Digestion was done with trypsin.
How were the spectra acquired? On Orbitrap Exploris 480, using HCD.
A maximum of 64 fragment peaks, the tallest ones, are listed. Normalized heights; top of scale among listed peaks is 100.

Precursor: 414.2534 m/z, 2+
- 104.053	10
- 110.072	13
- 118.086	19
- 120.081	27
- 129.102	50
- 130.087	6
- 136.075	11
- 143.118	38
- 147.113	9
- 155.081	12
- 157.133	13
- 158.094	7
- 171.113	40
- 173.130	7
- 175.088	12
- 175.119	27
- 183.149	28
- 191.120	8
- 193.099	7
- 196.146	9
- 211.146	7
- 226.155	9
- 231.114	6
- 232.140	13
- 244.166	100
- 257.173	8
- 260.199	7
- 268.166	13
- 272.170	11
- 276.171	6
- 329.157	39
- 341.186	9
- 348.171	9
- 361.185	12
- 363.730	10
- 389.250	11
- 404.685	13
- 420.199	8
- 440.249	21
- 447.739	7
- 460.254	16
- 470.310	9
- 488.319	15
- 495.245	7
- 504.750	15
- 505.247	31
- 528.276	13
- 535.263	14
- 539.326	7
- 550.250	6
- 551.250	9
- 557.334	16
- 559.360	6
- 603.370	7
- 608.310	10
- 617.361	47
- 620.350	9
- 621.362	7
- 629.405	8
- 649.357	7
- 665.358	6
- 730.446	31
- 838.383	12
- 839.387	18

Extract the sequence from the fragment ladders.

Charge 2+ and m/z 414.2534 put the neutral mass of the precursor at 826.492 Da.

Series: y; read from: C-terminus; start: water plus a proton (19.018):
y1 175.119: +156.101 = R
y3 389.250: +214.131 = a gap that may be L/I + T (this step gives no order)
y4 488.319: +99.069 = V
y5 617.361: +129.042 = E
y6 730.446: +113.085 = L/I
Step from the last y ion to MH+: 97.05 = P

These singly charged ions give only part of the sequence: PLEV[214.131]R. Any L could be I.

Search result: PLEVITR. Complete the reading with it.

- IT: calculated 214.132, observed 214.131
Peptide mass: 826.491 Da (calculated).

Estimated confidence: 0.98
Fragment assignments: 175.119 (y1), 389.250 (y3), 488.319 (y4), 617.361 (y5), 730.446 (y6), 211.146 (b2), 158.094 (y1-NH3), 470.310 (y4-H2O), 183.149 (a2)